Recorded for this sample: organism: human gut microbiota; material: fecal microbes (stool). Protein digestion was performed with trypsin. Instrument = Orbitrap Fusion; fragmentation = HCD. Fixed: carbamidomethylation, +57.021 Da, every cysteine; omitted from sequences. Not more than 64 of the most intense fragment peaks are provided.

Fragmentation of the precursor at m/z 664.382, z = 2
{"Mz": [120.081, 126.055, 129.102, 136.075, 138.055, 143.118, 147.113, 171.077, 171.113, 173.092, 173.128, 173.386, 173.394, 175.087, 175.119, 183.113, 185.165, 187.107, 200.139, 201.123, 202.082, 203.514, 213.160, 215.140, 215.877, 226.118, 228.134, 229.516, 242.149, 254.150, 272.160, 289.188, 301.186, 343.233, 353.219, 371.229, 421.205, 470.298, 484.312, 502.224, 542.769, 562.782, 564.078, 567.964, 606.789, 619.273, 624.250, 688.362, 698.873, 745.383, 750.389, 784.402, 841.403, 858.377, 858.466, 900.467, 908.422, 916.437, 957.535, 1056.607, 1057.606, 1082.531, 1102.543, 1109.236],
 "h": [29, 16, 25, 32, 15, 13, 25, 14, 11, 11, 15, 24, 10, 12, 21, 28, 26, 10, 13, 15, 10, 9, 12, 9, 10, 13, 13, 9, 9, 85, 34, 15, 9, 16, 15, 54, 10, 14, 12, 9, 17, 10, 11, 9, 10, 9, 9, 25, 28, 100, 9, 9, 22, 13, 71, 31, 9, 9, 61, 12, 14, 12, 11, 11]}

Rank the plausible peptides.
VTAVVIGGGVADAAK [0.99]

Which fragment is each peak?
* 129.102 = y1-H2O
* 143.118 = internal AV-CO
* 147.113 = y1
* 171.113 = internal AV
* 173.092 = internal TA
* 173.128 = a2
* 183.113 = b2-H2O
* 185.165 = internal VI-CO
* 200.139 = y2-H2O
* 201.123 = b2
* 213.160 = internal VI
* 228.134 = internal IGG
* 254.150 = b3-H2O
* 272.160 = b3
* 289.188 = y3
* 343.233 = a4
* 353.219 = b4-H2O
* 371.229 = b4
* 470.298 = b5
* 688.362 = y8
* 745.383 = y9
* 858.466 = y10
* 957.535 = y11
* 1056.607 = y12
* 1057.606 = y12 13C